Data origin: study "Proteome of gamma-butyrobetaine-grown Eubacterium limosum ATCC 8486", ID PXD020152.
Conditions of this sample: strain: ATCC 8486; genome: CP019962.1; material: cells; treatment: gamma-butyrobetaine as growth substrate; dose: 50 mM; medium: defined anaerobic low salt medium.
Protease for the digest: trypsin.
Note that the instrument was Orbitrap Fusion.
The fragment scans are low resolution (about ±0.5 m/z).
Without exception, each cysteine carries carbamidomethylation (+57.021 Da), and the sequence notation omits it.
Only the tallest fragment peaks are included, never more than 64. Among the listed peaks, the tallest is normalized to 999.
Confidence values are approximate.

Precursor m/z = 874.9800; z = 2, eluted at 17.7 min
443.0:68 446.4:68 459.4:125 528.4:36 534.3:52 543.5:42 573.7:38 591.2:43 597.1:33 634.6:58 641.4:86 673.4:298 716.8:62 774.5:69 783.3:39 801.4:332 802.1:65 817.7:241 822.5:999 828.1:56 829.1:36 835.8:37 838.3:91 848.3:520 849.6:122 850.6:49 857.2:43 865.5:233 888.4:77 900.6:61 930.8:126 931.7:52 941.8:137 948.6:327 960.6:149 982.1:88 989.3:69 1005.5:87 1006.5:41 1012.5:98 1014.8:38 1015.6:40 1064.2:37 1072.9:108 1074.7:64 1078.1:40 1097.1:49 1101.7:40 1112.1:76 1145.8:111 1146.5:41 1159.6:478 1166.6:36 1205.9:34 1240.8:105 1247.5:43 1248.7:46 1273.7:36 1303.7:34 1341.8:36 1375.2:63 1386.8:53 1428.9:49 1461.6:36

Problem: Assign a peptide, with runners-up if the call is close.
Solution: YVTIISGDVGAVQASIR
Estimated confidence: 0.99
Not ruled out: none found

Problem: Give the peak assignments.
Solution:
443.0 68 unknown
446.4 68 y4+
459.4 125 b4-H2O+
528.4 36 unknown
534.3 52 unknown
543.5 42 unknown
573.7 38 unknown
591.2 43 unknown
597.1 33 unknown
634.6 58 unknown
641.4 86 unknown
673.4 298 y6+
716.8 62 unknown
774.5 69 unknown
783.3 39 unknown
801.4 332 y8+
802.1 65 unknown
817.7 241 unknown
822.5 999 unknown
828.1 56 unknown
829.1 36 unknown
835.8 37 unknown
838.3 91 unknown
848.3 520 unknown
849.6 122 b8+
850.6 49 b8+ isotope
857.2 43 unknown
865.5 233 unknown
888.4 77 unknown
900.6 61 y9+
930.8 126 unknown
931.7 52 unknown
941.8 137 unknown
948.6 327 b9+
960.6 149 unknown
982.1 88 unknown
989.3 69 unknown
1005.5 87 b10+
1006.5 41 b10+ isotope
1012.5 98 unknown
1014.8 38 unknown
1015.6 40 y10+
1064.2 37 unknown
1072.9 108 unknown
1074.7 64 unknown
1078.1 40 unknown
1097.1 49 unknown
1101.7 40 unknown
1112.1 76 unknown
1145.8 111 unknown
1146.5 41 unknown
1159.6 478 y12+
1166.6 36 unknown
1205.9 34 unknown
1240.8 105 unknown
1247.5 43 unknown
1248.7 46 unknown
1273.7 36 unknown
1303.7 34 b13+
1341.8 36 unknown
1375.2 63 unknown
1386.8 53 unknown
1428.9 49 unknown
1461.6 36 unknown

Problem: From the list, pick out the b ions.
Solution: b8, b9, b10 and b13.

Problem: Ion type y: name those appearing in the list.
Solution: y4, y6, y8, y9, y10 and y12.

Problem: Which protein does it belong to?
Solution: BMC domain-containing protein (B2M23_06205, A0A0U3FCA1), residues 42 to 58.

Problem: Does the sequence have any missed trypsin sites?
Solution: No site was missed.